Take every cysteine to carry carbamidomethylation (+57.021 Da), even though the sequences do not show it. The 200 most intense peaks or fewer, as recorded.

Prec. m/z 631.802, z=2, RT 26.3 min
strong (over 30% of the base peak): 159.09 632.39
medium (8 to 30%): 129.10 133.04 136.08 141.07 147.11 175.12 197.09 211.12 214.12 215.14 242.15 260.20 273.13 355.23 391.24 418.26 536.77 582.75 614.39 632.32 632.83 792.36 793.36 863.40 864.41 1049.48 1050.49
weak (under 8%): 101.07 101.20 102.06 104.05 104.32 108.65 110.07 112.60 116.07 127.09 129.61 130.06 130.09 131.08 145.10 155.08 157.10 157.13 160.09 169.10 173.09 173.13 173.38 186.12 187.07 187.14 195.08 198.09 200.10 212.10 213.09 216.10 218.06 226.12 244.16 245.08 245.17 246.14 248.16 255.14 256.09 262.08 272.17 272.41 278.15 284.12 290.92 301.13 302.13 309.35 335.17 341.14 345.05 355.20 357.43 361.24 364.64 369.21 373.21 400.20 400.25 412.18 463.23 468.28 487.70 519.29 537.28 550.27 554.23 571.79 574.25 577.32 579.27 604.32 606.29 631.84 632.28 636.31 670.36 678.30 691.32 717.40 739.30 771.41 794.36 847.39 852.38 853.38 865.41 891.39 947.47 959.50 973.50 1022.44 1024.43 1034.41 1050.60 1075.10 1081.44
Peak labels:
- 147.11: y1 +K
- 278.15: y2 +M
- 335.17: y3 +G
- 463.23: y4 +Q
- 691.32: y6 +NN
- 792.36: y7 +T
- 863.40: y8 +A
- 1049.48: y9 +W
- 214.12: b2 +VN
- 400.20: b3 +W
- 129.10: y1-H2O
- 130.09: y1-NH3
- 197.09: b2-NH3
- 186.12: a2
- 101.07: imm. Q
- 104.05: imm. M
- 159.09: imm. W
- 160.09: imm. W 13C
- 793.36: y7 13C
- 794.36: y7 13C2
- 864.41: y8 13C
- 865.41: y8 13C2
- 1050.49: y9 13C
Best candidate: VNWATNNQGMK (99%)
Theoretical neutral mass: 1261.5874 Da
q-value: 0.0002
Measured neutral mass: 1261.589 Da
Order not fixed by the main ion series: V1-N2

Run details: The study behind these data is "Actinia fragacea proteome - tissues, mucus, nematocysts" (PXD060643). Sample organism: Actinia fragacea. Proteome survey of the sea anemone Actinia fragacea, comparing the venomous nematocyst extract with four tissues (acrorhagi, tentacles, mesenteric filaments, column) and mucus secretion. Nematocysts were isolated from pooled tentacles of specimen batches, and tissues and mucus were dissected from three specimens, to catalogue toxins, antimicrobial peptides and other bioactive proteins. The sample: material: nematocysts; extract: SDT buffer protein extract, trypsin digest. Proteins were proteolysed with trypsin. Acquisition was done on Q Exactive HF.